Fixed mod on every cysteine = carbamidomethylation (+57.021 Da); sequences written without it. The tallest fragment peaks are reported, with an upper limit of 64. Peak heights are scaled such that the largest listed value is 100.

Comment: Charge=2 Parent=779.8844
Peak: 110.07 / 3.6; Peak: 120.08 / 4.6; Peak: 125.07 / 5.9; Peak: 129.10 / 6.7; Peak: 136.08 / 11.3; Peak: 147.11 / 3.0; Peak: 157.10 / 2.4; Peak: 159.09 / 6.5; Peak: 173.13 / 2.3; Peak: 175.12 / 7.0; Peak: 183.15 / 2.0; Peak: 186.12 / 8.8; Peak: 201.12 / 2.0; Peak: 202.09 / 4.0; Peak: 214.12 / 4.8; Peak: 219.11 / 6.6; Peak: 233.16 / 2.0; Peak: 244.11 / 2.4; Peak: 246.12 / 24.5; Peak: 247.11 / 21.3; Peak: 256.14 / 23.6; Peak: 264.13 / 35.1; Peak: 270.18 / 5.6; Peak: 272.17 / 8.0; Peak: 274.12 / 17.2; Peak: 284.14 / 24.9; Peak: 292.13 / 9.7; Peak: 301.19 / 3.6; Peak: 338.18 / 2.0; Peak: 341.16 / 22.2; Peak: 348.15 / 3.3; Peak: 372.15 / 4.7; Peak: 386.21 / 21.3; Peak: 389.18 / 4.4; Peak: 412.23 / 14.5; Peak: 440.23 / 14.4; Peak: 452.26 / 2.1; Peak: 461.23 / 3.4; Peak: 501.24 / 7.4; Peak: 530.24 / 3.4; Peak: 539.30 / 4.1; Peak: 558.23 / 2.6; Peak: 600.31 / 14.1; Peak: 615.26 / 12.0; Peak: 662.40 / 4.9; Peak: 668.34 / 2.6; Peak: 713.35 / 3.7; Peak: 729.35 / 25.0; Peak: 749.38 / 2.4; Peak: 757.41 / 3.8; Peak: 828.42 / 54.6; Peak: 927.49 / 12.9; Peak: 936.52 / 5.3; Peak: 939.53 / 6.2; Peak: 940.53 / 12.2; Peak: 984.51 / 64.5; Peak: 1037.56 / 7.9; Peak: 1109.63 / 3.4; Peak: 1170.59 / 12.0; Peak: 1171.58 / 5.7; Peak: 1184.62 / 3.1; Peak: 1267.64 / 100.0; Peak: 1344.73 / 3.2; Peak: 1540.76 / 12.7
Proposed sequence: QYPWGVVEVDNPR
Confidence: 0.99
Other possibilities: nothing close
Modifications: none; Mass error: -2.1 ppm; Intensity explained: 72%; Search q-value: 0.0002; Measured neutral mass: 1557.754 Da
Matched peaks: 129.10 -> GV-CO internal, 136.08 -> immonium Y, 157.10 -> GV internal, 159.09 -> immonium W, 175.12 -> y1, 244.11 -> WG internal, 256.14 -> PW-CO internal, 264.13 -> a2, 272.17 -> y2, 274.12 -> b2-H2O, 284.14 -> PW internal, 292.13 -> b2, 341.16 -> PWG internal, 372.15 -> b3-NH3, 386.21 -> y3, 389.18 -> b3, 440.23 -> PWGV internal, 501.24 -> y4, 539.30 -> PWGVV internal, 558.23 -> b4-NH3, 600.31 -> y5, 615.26 -> b5-NH3, 668.34 -> PWGVVE internal, 729.35 -> y6, 828.42 -> y7, 927.49 -> y8, 984.51 -> y9, 1170.59 -> y10, 1267.64 -> y11

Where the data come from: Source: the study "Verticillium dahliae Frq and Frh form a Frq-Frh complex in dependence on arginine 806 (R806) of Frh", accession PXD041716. The sample was obtained from Verticillium dahliae JR2. Recorded for this sample: strain: JR2; material: mycelium; medium: simulated xylem medium; time: 2 days; extract: GFP pull-down eluate. Proteins were digested with trypsin. The instrument was Q Exactive HF. Where isotope peaks gave a fragment's charge, it was converted to its singly charged m/z.